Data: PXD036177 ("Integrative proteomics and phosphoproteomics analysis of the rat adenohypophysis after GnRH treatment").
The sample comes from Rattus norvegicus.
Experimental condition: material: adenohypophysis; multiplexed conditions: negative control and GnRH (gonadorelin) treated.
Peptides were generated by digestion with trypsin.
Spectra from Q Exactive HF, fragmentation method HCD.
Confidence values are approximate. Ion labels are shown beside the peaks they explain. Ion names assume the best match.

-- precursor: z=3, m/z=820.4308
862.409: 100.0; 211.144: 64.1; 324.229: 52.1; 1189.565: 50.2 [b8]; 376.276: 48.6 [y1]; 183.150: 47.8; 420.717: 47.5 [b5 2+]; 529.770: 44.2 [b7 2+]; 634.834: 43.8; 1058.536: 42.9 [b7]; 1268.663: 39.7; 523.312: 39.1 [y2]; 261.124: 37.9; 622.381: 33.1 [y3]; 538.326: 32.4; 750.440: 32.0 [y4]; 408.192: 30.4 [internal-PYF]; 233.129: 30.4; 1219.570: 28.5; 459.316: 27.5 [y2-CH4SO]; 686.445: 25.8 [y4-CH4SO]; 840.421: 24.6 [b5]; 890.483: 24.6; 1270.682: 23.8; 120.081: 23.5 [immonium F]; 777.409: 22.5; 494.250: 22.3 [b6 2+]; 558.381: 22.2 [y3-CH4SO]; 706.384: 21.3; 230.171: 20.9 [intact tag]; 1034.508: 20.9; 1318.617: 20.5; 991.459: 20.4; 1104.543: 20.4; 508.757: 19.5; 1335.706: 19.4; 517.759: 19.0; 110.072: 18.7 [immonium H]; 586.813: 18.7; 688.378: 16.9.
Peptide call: [TMT6plex]-HNIMDFAMPYFIQVM[Oxidation]K[TMT6plex]
ID confidence: firm
Precursor mass error: +3.6 ppm
Residues the ladder does not order: H1-D5, P9-I12
Likely interfering peptide: [TMT6plex]-NFSGAASTSLLGPPPGLLTPPVATDLSQNAR (4+), giving y6 (688.378), b6 (777.409), y12 (1268.663), b12 (1335.706)